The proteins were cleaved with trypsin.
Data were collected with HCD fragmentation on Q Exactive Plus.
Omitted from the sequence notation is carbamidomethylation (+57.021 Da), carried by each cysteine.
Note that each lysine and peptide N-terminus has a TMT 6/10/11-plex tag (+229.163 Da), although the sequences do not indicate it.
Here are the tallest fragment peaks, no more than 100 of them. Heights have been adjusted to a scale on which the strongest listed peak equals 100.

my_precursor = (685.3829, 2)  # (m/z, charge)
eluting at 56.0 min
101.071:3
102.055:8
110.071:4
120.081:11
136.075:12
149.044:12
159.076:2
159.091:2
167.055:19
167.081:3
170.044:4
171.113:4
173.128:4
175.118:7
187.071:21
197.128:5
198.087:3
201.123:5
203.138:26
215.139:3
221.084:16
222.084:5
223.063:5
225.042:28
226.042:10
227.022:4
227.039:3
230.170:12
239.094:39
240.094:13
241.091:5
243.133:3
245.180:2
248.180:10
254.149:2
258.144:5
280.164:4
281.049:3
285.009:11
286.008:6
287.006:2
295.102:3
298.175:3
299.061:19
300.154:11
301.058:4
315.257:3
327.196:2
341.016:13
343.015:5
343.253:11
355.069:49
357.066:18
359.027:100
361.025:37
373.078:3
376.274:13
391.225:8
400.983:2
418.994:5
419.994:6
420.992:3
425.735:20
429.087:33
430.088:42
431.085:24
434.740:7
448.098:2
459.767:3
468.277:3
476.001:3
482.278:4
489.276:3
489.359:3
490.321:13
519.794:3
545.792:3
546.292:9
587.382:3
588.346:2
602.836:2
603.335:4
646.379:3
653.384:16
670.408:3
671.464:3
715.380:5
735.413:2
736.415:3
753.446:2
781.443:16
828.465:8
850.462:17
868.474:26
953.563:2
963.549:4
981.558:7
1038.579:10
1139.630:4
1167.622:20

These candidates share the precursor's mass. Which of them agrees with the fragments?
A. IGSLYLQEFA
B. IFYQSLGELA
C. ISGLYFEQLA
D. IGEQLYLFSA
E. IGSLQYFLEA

The answer is B. b and y ions that find a matching peak: 1 for A, 9 for B, 3 for C, 1 for D and 2 for E.

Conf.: 99%
Peak identities: 101.071 = Imm-Q | 102.055 = Imm-E | 120.081 = Imm-F | 136.075 = Imm-Y | 203.138 = y2 | 230.170 = intact tag | 315.257 = a1 | 343.253 = b1 | 490.321 = b2 | 653.384 = b3 | 753.446 = a4 | 781.443 = b4 | 850.462 = b5-18 | 868.474 = b5 | 953.563 = a6 | 963.549 = b6-18 | 981.558 = b6 | 1038.579 = b7 | 1139.630 = a8 | 1167.622 = b8